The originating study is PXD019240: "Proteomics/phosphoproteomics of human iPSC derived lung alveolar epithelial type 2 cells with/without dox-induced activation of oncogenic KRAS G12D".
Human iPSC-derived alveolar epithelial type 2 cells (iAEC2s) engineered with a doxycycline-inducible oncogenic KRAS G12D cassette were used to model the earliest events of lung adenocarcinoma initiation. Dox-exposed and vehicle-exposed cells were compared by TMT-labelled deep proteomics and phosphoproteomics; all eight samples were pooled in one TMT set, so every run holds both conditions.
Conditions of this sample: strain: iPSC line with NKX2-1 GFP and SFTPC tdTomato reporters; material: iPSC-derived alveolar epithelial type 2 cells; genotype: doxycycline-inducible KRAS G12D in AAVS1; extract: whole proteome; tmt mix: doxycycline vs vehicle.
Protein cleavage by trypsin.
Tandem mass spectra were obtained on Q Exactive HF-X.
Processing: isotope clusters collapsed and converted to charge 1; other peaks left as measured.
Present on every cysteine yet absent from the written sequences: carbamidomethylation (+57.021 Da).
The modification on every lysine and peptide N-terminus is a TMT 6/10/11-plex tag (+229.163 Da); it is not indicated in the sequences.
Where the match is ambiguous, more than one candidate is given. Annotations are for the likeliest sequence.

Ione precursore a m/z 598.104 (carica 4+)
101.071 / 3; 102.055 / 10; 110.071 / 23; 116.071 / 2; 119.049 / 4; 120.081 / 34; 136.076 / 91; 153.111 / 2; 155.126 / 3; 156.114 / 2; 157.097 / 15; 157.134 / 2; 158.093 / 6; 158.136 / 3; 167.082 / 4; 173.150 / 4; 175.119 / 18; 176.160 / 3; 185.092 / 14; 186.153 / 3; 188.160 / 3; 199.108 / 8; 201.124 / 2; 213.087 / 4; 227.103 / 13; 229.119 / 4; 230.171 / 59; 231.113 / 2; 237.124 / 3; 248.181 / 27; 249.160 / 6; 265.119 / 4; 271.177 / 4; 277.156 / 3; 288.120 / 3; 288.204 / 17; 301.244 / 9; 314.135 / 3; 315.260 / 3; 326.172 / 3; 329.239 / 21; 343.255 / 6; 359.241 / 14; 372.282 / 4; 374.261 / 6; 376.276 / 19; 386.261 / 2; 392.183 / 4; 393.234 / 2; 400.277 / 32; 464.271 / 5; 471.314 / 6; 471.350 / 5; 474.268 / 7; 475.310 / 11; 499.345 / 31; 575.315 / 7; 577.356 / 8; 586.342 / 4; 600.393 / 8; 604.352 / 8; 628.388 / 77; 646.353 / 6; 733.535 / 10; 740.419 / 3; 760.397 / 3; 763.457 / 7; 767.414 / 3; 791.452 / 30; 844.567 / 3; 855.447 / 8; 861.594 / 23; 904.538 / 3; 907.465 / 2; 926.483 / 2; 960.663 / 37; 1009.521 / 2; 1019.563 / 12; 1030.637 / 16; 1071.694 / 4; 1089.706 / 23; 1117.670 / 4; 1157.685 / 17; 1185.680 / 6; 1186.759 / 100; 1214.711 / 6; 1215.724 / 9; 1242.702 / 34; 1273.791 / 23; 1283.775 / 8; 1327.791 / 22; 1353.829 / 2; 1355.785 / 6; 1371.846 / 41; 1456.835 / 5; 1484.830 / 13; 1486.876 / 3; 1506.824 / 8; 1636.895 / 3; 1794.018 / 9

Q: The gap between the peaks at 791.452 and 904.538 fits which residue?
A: The gap amounts to 113.086; the matching residue is leucine or isoleucine (L/I) at residue mass 113.084.

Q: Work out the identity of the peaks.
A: 376.276 [y1 +K] | 733.535 [y2 +K] | 861.594 [y3 +Q] | 960.663 [y4 +V] | 1089.706 [y5 +E] | 1186.759 [y6 +P] | 1273.791 [y7 +S] | 329.239 [b1 +V] | 400.277 [b2 +A] | 499.345 [b3 +V] | 628.388 [b4 +E] | 791.452 [b5 +Y] | 904.538 [b6 +L] | 1019.563 [b7 +D] | 844.567 [y3-NH3] | 1071.694 [y5-H2O] | 1353.829 [y8-NH3] | 301.244 [a1] | 372.282 [a2] | 471.350 [a3] | 600.393 [a4] | 763.457 [a5] | 157.097 [internal PS-CO] | 167.082 [internal PS-H2O] | 185.092 [internal PS] | 199.108 [internal PE-CO] | 201.124 [internal VE-CO] | 213.087 [internal DP] | 227.103 [internal PE] | 229.119 [internal VE] | 249.160 [internal YL-CO] | 277.156 [internal YL] | 314.135 [internal SPE] | 326.172 [internal LDP] | 392.183 [internal VEY] | 101.071 [imm. Q] | 102.055 [imm. E] | 136.076 [imm. Y] | 230.171 [cleaved tag]

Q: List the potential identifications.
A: VAVEYLDPSPEVQKK (99%)